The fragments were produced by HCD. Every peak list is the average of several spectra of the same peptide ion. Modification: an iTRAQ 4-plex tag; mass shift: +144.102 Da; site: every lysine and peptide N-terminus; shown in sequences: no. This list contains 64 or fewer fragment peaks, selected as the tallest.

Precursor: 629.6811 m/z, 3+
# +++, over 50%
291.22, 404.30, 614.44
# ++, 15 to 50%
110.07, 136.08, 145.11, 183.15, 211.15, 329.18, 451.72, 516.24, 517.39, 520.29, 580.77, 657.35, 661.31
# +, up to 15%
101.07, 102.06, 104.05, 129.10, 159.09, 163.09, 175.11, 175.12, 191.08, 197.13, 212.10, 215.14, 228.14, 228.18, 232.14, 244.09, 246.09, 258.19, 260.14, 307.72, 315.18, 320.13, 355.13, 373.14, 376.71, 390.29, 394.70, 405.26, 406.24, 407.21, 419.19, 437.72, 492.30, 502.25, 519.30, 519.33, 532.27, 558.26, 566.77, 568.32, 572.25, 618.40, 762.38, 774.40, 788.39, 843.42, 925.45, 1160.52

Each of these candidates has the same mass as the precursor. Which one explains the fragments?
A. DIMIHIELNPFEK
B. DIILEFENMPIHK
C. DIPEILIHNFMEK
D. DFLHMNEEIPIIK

The answer is D. Count the b and y ions that match: 2 for A, 2 for B, 2 for C and 16 for D.

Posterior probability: 99%
Interpreted peaks: 102.06 imm E, 104.05 imm M, 110.07 imm H, 145.11 tag ion, 183.15 internal IP-CO, 211.15 internal IP, 232.14 a1, 244.09 internal NE, 246.09 internal MN, 260.14 b1, 291.22 y1, 307.72 y4^2, 329.18 b4^2, 355.13 internal NEE-H2O, 373.14 internal NEE, 394.70 b5^2, 404.30 y2, 407.21 b2, 451.72 b6^2, 492.30 a3, 516.24 b7^2, 517.39 y3, 520.29 b3, 572.25 b8-NH3^2, 580.77 b8^2, 614.44 y4, 657.35 b4, 788.39 b5, 1160.52 b8